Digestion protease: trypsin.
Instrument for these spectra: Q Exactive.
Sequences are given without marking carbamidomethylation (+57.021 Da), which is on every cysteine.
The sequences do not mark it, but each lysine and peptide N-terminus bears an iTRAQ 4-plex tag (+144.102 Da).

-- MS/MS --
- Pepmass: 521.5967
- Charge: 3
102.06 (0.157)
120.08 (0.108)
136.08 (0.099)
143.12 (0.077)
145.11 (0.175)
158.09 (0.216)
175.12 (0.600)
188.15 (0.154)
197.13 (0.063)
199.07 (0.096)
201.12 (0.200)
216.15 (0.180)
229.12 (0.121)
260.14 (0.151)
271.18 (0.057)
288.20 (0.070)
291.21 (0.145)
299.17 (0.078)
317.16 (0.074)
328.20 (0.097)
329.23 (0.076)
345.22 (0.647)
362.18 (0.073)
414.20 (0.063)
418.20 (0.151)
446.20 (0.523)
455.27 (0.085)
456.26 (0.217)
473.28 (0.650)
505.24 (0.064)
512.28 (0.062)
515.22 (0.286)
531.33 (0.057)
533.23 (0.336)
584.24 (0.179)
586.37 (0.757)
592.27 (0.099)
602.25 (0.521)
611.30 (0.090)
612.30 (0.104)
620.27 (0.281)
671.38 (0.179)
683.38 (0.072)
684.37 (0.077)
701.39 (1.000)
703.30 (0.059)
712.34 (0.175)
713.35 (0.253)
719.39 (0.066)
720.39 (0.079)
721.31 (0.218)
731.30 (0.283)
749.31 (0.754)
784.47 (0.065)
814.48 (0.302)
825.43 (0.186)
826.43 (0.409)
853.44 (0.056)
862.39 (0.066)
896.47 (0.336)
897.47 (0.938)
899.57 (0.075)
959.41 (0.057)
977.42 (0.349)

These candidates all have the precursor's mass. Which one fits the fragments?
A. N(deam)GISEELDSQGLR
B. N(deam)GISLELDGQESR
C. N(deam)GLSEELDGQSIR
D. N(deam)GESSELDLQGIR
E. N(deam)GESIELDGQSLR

Answer: D

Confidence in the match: 0.99
Fragment assignments: 102.06 = E immonium; 145.11 = intact tag; 158.09 = y1-NH3; 175.12 = y1; 201.12 = internal LD-CO; 229.12 = internal LD; 260.14 = b1; 271.18 = y2-NH3; 288.20 = y2; 299.17 = internal LQG; 317.16 = b2; 328.20 = y3-NH3; 345.22 = y3; 414.20 = internal DLQG; 418.20 = a3; 446.20 = b3; 455.27 = y4-H2O; 456.26 = y4-NH3; 473.28 = y4; 505.24 = a4; 515.22 = b4-H2O; 533.23 = b4; 586.37 = y5; 592.27 = a5; 602.25 = b5-H2O; 620.27 = b5; 683.38 = y6-H2O; 684.37 = y6-NH3; 701.39 = y6; 721.31 = a6; 731.30 = b6-H2O; 749.31 = b6; 814.48 = y7; 862.39 = b7; 959.41 = b8-H2O; 977.42 = b8